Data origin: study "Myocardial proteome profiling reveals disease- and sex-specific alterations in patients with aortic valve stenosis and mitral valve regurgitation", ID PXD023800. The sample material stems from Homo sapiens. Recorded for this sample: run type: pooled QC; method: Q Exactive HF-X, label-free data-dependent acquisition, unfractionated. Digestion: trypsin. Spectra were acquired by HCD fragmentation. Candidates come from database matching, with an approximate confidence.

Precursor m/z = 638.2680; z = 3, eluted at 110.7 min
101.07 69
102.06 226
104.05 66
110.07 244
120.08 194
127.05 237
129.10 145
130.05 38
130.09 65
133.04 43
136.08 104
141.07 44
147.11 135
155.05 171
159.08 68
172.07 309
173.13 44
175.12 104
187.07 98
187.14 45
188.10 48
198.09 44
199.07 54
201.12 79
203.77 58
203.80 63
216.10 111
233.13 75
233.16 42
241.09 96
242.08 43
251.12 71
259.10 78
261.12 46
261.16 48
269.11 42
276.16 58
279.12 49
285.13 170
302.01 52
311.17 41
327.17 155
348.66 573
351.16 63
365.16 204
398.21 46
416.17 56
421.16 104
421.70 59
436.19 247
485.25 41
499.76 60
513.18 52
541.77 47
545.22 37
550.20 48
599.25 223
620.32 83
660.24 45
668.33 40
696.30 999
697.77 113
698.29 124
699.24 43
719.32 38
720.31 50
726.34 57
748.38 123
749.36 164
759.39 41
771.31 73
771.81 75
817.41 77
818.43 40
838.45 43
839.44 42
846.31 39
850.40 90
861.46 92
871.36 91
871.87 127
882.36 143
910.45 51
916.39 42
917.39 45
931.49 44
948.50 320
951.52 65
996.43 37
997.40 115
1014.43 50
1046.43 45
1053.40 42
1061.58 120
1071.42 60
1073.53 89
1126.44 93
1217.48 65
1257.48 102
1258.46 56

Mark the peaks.
y1	147.11
y2	276.16
y3	436.19
y4	599.25
y5	696.30
y5²⁺	348.66
y7	882.36
y8	997.40
y9	1126.44
y10	1257.48
y11²⁺	697.77
y12²⁺	771.31
y14²⁺	871.36
b2	172.07
b3	259.10
b8	916.39
b11	1217.48
y1-H2O	129.10
y1-NH3	130.09
b2-NH3	155.05
b3-H2O	241.09
b3-NH3	242.08
b10-NH3	1071.42
int(GE-CO)	159.08
int(SL-CO)	173.13
int(GE)	187.07
int(SL)	201.12
int(PY-CO)	233.13
int(LF-CO)	233.16
int(PY)	261.12
int(LF)	261.16
int(HM)	269.11
int(FH)	285.13
int(FHM)	416.17
int(PYC(cam))	421.16
int(SLFH)	485.25
int(HMED)	513.18
int(FHME)	545.22
int(EPYC(cam))	550.20
imm E	102.06
imm M	104.05
imm H	110.07
imm F	120.08
imm C(cam)	133.04
imm Y	136.08
y12²⁺ M+1	771.81
y14²⁺ M+1	871.87
b8 M+1	917.39

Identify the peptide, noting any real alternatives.
GNSLFHMEDGEPYC(cam)EK, probability 99%

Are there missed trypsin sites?
No.

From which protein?
LIM domain-binding protein 3 (LDB3, O75112), residues 644 to 659.